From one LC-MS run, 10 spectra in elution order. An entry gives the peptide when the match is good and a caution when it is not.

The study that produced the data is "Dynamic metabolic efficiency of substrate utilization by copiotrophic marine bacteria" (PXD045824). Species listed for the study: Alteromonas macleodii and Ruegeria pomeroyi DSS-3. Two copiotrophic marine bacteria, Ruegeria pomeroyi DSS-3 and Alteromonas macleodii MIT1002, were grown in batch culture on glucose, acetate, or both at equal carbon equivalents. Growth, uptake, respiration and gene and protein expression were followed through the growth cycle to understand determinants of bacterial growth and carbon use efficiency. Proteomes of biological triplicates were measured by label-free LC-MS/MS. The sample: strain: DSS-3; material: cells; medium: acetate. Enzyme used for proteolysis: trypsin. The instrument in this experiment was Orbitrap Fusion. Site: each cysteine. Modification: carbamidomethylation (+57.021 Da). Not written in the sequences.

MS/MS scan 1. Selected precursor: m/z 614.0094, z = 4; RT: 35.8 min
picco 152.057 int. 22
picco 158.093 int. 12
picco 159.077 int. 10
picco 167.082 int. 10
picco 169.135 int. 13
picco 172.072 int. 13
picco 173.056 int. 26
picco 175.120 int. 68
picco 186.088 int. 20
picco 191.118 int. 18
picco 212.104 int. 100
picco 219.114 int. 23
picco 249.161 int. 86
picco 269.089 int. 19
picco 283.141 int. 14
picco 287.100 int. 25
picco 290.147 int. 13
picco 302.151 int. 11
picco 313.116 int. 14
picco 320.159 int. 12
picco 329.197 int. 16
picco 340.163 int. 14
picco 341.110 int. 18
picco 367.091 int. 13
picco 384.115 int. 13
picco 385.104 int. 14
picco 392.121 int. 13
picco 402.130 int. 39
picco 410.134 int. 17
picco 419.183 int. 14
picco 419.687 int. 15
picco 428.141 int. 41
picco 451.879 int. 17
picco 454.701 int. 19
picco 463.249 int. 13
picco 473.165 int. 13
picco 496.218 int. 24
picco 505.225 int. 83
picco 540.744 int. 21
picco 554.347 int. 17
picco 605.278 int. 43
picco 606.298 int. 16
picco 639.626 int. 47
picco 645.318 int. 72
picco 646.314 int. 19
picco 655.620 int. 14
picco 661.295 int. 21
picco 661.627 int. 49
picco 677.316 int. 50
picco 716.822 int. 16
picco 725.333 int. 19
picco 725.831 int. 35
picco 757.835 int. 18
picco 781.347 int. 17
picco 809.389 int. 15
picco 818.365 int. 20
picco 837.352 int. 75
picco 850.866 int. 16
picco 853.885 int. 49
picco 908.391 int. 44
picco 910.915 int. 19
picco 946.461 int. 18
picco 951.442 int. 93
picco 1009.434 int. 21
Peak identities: 175.12 = y1 +R; 340.16 = y7++; 677.32 = y13++; 451.88 = y13+++; 505.23 = y14+++ +C; 173.06 = b2 +DG; 287.10 = b3 +N; 402.13 = b4 +D; 473.17 = b5 +A; 158.09 = y1-NH3; 946.46 = y10-CH4SO; 645.32 = y13-CH4SO++; 269.09 = b3-H2O; 384.12 = b4-H2O; 385.10 = b4-NH3; 283.14 = internal APN
Proposed peptide: DGNDAPNAGQCPVM[Oxidation]HGHAAGTGM[Oxidation]R (very likely)

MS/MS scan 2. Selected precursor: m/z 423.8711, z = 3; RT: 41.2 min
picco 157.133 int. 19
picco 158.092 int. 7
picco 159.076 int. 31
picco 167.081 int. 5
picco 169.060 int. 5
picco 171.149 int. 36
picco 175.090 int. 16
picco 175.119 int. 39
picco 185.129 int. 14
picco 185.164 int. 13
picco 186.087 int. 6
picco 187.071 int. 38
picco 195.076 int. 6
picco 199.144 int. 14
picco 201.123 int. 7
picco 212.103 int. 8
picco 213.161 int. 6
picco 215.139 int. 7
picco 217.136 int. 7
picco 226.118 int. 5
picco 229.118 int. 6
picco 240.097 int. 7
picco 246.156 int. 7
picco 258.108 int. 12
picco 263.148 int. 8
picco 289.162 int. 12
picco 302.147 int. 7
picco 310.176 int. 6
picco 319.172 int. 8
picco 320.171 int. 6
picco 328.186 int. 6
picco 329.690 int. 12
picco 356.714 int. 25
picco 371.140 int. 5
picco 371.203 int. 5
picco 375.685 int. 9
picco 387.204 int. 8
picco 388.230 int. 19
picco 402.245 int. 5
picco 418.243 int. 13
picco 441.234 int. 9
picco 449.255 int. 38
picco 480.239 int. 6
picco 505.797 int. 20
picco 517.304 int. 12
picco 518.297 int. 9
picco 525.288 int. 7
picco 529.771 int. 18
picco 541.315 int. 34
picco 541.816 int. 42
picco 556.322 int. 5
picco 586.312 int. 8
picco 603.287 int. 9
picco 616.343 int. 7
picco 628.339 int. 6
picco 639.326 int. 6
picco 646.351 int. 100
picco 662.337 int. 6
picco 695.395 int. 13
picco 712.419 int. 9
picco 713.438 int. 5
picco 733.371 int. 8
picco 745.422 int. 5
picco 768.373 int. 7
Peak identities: 175.12 = y1 +R; 289.16 = y2 +N; 388.23 = y3 +V; 525.29 = y4 +H; 263.15 = y4++; 639.33 = y5 +N; 320.17 = y5++; 768.37 = y6 +E; 441.23 = y7++ +L; 258.11 = b2 +QE; 158.09 = y1-NH3; 371.20 = y3-NH3; 375.69 = y6-H2O++; 240.10 = b2-H2O; 371.14 = b3-H2O
Proposed peptide: QEMLENHVNR (near certain)
Another precursor seems to contribute: VVEVVSGR (2+, m/z 422.75): 199.14 = b2; 319.17 = y3; 328.19 = b3; 418.24 = y4; 646.35 = y6; 745.42 = y7

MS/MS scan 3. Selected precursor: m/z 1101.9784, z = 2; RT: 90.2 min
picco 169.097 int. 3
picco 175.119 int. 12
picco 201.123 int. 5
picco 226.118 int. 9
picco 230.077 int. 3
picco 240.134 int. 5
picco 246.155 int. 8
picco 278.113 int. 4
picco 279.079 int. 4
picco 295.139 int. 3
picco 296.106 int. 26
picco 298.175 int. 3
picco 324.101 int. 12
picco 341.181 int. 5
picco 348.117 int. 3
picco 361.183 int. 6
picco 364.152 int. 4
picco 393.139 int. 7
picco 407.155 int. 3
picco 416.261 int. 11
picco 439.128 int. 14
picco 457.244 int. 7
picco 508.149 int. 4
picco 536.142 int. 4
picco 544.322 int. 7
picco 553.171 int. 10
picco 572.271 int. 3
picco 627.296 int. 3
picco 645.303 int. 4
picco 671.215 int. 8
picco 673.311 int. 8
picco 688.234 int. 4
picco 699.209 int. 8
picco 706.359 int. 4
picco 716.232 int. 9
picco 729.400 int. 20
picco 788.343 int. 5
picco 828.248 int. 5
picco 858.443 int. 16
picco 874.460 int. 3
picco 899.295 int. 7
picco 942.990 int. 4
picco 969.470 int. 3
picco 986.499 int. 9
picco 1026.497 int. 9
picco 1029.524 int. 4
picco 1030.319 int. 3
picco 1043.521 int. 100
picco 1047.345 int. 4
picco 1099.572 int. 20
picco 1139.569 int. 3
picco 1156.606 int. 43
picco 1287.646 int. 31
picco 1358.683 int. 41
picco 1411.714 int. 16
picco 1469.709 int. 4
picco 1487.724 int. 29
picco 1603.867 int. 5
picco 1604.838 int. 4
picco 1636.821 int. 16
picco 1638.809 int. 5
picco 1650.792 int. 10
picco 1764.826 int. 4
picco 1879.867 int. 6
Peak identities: 175.12 = y1 +R; 246.16 = y2 +A; 416.26 = y4 +GL; 544.32 = y5 +Q; 729.40 = y7 +GQ; 858.44 = y8 +E; 986.50 = y9 +Q; 1043.52 = y10 +G; 1156.61 = y11 +I; 1287.65 = y12 +M; 1358.68 = y13 +A; 1487.72 = y14 +E; 1650.79 = y15 +Y; 1764.83 = y16 +N; 1879.87 = y17 +D; 324.10 = b2 +CY; 439.13 = b3 +D; 553.17 = b4 +N; 716.23 = b5 +Y; 1047.35 = b8 +EAM; 969.47 = y9-NH3; 1026.50 = y10-NH3; 1139.57 = y11-NH3; 1469.71 = y14-H2O; 536.14 = b4-NH3; 699.21 = b5-NH3; 828.25 = b6-NH3; 899.30 = b7-NH3; 1030.32 = b8-NH3; 296.11 = a2; 688.23 = a5; 230.08 = internal DN; 278.11 = internal NY; 364.15 = internal YEA; 393.14 = internal YDN; 407.16 = internal NYE
Proposed peptide: CYDNYEAMIGQEGQQGLAR (near certain)
Another precursor seems to contribute: LSQGTTLGGDVPVTPAATPQPSQPQTELAVGER (3+, m/z 1101.56): 201.12 = b2; 361.18 = y3; 874.46 = y8; 1029.52 = b11; 1099.57 = y10; 1411.71 = y13; 1636.82 = y15

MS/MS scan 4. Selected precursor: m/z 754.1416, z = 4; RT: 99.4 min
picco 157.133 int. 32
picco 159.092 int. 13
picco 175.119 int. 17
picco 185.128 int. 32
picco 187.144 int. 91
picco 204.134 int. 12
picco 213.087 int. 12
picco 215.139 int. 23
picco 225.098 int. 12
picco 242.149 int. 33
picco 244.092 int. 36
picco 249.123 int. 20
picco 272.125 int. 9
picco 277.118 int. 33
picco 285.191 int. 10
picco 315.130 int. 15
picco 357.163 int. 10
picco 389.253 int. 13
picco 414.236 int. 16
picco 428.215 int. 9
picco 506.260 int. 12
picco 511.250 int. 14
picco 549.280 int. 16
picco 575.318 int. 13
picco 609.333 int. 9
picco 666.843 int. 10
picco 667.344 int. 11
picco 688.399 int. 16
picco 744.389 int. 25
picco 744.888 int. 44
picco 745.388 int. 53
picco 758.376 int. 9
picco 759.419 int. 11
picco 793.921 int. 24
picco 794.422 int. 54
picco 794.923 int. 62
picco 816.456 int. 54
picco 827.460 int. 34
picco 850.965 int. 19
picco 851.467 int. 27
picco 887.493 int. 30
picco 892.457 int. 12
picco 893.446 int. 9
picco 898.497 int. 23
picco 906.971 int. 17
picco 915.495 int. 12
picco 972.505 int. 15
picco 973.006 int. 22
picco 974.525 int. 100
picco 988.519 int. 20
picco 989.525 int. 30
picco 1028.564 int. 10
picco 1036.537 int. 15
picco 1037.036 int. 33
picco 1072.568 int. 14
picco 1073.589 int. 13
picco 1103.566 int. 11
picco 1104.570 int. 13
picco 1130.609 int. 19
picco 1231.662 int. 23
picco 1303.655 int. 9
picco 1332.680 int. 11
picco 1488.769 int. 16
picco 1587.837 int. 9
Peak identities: 204.13 = y2 +GK; 827.46 = y8; 414.24 = y8++; 898.50 = y9 +A; 215.14 = b2 +TI; 187.14 = a2; 159.09 = imm W
Proposed peptide: TIYALGEHRPEIHPDTWVAPDANLIGK (toss-up)

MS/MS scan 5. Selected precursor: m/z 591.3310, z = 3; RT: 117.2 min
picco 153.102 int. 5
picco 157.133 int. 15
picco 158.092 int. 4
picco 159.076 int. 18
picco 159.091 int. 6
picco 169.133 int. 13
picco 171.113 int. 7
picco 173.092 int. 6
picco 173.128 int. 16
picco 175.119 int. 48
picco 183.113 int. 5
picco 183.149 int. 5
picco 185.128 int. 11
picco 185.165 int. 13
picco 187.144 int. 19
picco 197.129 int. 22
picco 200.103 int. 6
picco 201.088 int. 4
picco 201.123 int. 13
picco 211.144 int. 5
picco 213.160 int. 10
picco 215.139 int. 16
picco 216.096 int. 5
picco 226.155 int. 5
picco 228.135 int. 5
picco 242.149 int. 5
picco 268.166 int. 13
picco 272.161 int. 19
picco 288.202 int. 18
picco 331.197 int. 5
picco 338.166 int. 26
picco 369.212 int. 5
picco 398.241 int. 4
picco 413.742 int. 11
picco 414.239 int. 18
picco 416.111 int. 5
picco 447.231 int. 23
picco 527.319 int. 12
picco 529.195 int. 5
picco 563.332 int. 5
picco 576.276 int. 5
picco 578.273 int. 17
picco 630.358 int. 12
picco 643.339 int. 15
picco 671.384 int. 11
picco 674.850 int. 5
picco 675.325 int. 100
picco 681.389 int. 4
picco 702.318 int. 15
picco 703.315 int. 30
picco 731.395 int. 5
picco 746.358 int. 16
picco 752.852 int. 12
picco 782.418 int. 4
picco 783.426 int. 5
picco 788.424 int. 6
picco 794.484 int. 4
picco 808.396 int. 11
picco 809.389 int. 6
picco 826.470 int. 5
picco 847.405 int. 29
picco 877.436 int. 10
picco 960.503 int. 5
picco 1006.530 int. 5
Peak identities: 175.12 = y1 +R; 447.23 = y4 +SQG; 578.27 = y5 +M; 675.33 = y6 +P; 338.17 = y6++; 746.36 = y7 +A; 847.41 = y8 +T; 960.50 = y9 +L; 215.14 = b2 +LT; 414.24 = b4 +QA; 527.32 = b5 +L; 158.09 = y1-NH3; 197.13 = b2-H2O; 794.48 = b8-H2O; 187.14 = a2; 157.13 = internal AL-CO; 173.09 = internal TA; 185.13 = internal AL; 200.10 = internal QA; 216.10 = internal SQ
Proposed peptide: LTQALITALTAPMSQGR (near certain)

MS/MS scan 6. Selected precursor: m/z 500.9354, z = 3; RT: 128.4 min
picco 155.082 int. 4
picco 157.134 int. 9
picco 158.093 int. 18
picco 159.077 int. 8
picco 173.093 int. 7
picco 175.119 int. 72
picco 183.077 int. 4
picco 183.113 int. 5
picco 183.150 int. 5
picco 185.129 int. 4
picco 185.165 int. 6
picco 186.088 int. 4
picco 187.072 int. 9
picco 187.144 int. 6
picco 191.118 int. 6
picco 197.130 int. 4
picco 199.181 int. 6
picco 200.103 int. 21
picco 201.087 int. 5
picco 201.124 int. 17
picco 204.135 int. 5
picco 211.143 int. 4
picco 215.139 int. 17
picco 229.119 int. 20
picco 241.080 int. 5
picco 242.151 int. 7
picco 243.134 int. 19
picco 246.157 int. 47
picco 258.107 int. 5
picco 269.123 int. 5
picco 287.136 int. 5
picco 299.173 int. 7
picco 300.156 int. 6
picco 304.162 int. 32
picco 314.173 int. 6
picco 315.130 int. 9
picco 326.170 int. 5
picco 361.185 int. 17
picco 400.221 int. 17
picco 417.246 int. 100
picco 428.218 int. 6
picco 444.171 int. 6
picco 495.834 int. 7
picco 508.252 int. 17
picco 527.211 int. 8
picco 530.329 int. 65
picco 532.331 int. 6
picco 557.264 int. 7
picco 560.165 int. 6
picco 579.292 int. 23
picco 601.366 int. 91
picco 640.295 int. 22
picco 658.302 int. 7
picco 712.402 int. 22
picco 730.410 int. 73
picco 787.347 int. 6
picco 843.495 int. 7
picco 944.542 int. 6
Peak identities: 175.12 = y1 +R; 304.16 = y2 +E; 417.25 = y3 +L; 530.33 = y4 +L; 601.37 = y5 +A; 730.41 = y6 +E; 843.50 = y7 +L; 944.54 = y8 +T; 229.12 = b2 +LD; 300.16 = b3 +A; 428.22 = b4 +Q; 658.30 = b6 +ET; 158.09 = y1-NH3; 287.14 = y2-NH3; 400.22 = y3-NH3; 712.40 = y6-H2O; 640.30 = b6-H2O; 201.12 = a2; 157.13 = internal AL-CO; 159.08 = internal DA-CO; 173.09 = internal EA-CO; 183.08 = internal EA-H2O; 185.13 = internal AL; 187.07 = internal DA; 187.14 = internal TL-CO; 197.13 = internal TL-H2O; 200.10 = internal AQ; 201.09 = internal EA; 215.14 = internal TL; 243.13 = internal LE; 258.11 = internal QE; 314.17 = internal LEA; 315.13 = internal DAQ; 444.17 = internal DAQE
Proposed peptide: LDAQETLEALLER (near certain)

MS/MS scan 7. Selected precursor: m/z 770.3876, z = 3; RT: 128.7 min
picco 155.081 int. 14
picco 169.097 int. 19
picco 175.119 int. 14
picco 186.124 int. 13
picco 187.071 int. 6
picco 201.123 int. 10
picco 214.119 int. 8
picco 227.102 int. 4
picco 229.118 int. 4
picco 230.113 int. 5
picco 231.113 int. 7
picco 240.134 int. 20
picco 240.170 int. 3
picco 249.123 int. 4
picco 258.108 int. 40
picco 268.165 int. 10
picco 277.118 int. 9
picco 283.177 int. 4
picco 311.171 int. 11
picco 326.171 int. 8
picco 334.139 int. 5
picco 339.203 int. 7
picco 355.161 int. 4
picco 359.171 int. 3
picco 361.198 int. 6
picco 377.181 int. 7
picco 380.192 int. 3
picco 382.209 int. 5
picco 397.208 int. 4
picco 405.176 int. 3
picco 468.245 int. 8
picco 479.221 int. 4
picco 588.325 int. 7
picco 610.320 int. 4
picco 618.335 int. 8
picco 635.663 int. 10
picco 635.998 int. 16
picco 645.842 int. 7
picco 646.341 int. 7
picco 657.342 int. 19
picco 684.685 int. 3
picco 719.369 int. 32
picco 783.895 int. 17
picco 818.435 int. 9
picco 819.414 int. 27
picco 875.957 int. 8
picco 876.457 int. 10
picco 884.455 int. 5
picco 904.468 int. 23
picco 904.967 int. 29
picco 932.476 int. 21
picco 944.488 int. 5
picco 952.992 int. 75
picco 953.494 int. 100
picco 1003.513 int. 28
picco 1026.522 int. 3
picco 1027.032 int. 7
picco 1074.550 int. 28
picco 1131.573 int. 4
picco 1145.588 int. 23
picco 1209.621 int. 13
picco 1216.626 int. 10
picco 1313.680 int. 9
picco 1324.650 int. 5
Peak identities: 175.12 = y1 +R; 618.34 = y5; 610.32 = y11++; 645.84 = y12++ +A; 719.37 = y13++ +F; 783.90 = y14++ +E; 819.41 = y15++ +A; 875.96 = y16++ +L; 904.47 = y17++ +G; 952.99 = y18++ +P; 1026.52 = y19++ +F; 684.69 = y19+++; 258.11 = b3 +AGE; 405.18 = b4 +F; 1131.57 = y10-NH3; 944.49 = y18-NH3++; 230.11 = a3; 377.18 = a4; 268.17 = internal PGL; 334.14 = internal GEF; 339.20 = internal PGLA; 468.25 = internal PGLAE; 646.34 = y12++ isotope; 876.46 = y16++ isotope; 904.97 = y17++ isotope; 953.49 = y18++ isotope; 1027.03 = y19++ isotope
Proposed peptide: AGEFPGLAEFAATMAARPAFQR (near certain)

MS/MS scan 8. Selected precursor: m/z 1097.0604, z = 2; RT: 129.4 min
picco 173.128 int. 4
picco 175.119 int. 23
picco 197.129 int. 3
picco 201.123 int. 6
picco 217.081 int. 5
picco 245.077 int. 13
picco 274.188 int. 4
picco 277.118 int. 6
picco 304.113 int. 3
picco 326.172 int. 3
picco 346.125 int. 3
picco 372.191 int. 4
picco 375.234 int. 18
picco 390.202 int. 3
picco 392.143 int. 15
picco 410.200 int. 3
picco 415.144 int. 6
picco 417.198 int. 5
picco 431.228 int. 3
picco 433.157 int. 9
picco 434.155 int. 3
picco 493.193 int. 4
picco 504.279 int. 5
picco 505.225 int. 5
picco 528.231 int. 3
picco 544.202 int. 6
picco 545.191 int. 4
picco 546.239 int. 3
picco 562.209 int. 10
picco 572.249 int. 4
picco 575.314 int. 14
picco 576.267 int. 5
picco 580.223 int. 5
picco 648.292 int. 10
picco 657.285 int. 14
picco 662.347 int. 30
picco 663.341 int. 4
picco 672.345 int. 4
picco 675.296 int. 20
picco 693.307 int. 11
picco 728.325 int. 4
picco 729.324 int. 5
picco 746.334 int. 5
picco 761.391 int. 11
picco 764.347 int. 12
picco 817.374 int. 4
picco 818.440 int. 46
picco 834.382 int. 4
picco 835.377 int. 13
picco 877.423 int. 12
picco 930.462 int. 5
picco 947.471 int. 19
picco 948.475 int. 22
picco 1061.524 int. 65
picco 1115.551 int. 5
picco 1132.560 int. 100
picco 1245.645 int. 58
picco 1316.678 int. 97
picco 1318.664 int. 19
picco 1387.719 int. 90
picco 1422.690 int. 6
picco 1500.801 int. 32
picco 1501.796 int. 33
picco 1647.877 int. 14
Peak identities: 175.12 = y1 +R; 274.19 = y2 +V; 375.23 = y3 +T; 504.28 = y4 +E; 575.31 = y5 +A; 662.35 = y6 +S; 818.44 = y8 +GV; 947.47 = y9 +E; 1061.52 = y10 +N; 1132.56 = y11 +A; 1245.65 = y12 +L; 1316.68 = y13 +A; 1387.72 = y14 +A; 1500.80 = y15 +L; 1647.88 = y16 +F; 201.12 = b2 +LS; 417.20 = b4 +TD; 546.24 = b5 +E; 693.31 = b6 +F; 877.42 = b8 +LA; 948.48 = b9 +A; 528.23 = b5-H2O; 675.30 = b6-H2O; 930.46 = b9-H2O; 173.13 = a2; 217.08 = internal TD; 245.08 = internal DE; 277.12 = internal EF; 304.11 = internal STD; 346.13 = internal TDE; 372.19 = internal EFL-H2O; 390.20 = internal EFL; 392.14 = internal DEF; 433.16 = internal STDE; 493.19 = internal TDEF; 1501.80 = y15 isotope
Proposed peptide: LSTDEFLAALANEGVSAETVR (very likely)

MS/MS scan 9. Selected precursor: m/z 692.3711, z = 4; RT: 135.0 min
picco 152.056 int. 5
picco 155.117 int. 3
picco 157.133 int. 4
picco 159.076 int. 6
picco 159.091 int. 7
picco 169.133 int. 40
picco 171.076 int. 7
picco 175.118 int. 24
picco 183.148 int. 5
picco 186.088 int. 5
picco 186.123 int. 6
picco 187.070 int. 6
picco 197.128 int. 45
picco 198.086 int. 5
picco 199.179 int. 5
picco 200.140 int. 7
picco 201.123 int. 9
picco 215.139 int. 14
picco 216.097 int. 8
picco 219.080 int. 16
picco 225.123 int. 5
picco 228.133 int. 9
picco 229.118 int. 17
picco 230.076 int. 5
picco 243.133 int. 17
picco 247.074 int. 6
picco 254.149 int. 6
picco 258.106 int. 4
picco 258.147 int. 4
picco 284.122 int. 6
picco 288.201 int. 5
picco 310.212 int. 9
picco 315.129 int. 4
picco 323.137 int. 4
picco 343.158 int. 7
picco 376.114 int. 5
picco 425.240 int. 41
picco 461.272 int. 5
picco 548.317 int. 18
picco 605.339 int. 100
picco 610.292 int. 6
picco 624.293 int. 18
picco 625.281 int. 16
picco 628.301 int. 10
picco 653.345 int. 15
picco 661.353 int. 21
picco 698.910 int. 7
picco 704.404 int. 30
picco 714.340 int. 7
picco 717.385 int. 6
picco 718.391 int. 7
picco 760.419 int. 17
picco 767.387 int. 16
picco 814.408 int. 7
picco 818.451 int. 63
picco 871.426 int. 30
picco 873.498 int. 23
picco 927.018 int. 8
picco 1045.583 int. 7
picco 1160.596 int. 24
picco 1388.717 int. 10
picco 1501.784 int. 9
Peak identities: 175.12 = y1 +R; 288.20 = y2 +I; 548.32 = y4 +PY; 605.34 = y5 +G; 704.40 = y6 +V; 818.45 = y7 +N; 1045.58 = y9 +NI; 1160.60 = y10 +D; 1388.72 = y12 +DI; 1501.78 = y13 +L; 243.13 = b2 +EL; 225.12 = b2-H2O; 624.29 = b6-H2O; 625.28 = b6-NH3; 215.14 = a2; 169.13 = internal PV-CO; 197.13 = internal PV; 198.09 = internal TN-H2O; 200.14 = internal NI-CO; 201.12 = internal VT; 216.10 = internal TN; 228.13 = internal NI; 229.12 = internal ID; 230.08 = internal DN; 254.15 = internal VGP; 310.21 = internal IPV; 343.16 = internal IDN; 425.24 = internal PVLD; 653.35 = internal PVLDID
Proposed peptide: ELIDNGVTNIPVLDIDNINVGPYIR (very likely)

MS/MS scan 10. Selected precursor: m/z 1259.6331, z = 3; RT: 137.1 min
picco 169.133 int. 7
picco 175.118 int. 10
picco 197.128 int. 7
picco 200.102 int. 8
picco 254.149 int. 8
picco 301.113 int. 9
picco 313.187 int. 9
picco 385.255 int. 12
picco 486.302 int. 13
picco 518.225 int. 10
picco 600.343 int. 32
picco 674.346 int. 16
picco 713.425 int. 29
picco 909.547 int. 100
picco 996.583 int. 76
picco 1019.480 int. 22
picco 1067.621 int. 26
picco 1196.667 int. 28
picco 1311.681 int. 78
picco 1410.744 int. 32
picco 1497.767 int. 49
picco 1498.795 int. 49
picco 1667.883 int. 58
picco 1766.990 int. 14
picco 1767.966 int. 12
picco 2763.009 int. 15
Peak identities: 175.12 = y1 +R; 385.26 = y3 +PL; 486.30 = y4 +T; 600.34 = y5 +N; 713.43 = y6 +I; 909.55 = y8 +PV; 996.58 = y9 +S; 1067.62 = y10 +A; 1196.67 = y11 +E; 1311.68 = y12 +D; 1410.74 = y13 +V; 1497.77 = y14 +S; 1667.88 = y16 +GL; 1766.99 = y17 +V; 674.35 = b7; 1019.48 = b10 +DTE; 254.15 = b3-H2O; 169.13 = internal PV-CO; 197.13 = internal PV; 200.10 = internal QA; 301.11 = internal DGQ; 313.19 = internal AQL; 518.23 = internal PSAFD
Proposed peptide: LSAPSAFDTETFMDGQAQLVGLSVDEASPVINTPLR (very likely)